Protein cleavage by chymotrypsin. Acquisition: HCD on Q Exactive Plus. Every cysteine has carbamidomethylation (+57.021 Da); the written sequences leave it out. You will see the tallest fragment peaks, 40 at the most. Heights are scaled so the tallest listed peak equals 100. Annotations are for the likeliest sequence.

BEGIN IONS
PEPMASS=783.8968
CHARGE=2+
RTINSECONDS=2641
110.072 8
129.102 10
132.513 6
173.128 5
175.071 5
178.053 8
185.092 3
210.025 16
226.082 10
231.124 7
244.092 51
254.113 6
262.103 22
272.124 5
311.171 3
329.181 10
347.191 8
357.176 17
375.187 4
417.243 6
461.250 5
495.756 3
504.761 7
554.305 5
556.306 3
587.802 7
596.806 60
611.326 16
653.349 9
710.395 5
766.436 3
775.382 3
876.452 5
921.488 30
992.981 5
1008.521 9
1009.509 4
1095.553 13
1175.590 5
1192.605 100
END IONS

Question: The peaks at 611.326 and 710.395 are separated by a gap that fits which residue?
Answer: Gap of 99.069 observed, consistent with residue mass 99.068 for valine (V).

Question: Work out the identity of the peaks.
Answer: 110.072 = imm H | 175.071 = b2 | 185.092 = int(PS) | 244.092 = b3-18 | 254.113 = int(PSS-18) | 262.103 = b3 | 272.124 = int(PSS) | 311.171 = int(PNV) | 347.191 = a4 | 357.176 = b4-18 | 375.187 = b4 | 417.243 = y3 | 461.250 = y8^2 | 495.756 = y9-18^2 | 504.761 = y9^2 | 554.305 = y4 | 587.802 = y11-18^2 | 596.806 = y11^2 | 611.326 = y5 | 653.349 = y12^2 | 710.395 = y6 | 775.382 = prec-17^2 | 921.488 = y8 | 1008.521 = y9 | 1095.553 = y10 | 1175.590 = y11-17 | 1192.605 = y11

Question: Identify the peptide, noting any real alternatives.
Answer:
- SSSLPSSPNVGHREL (confident)

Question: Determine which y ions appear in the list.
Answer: y3, y4, y5, y6, y8, y9, y10, y11 and y12.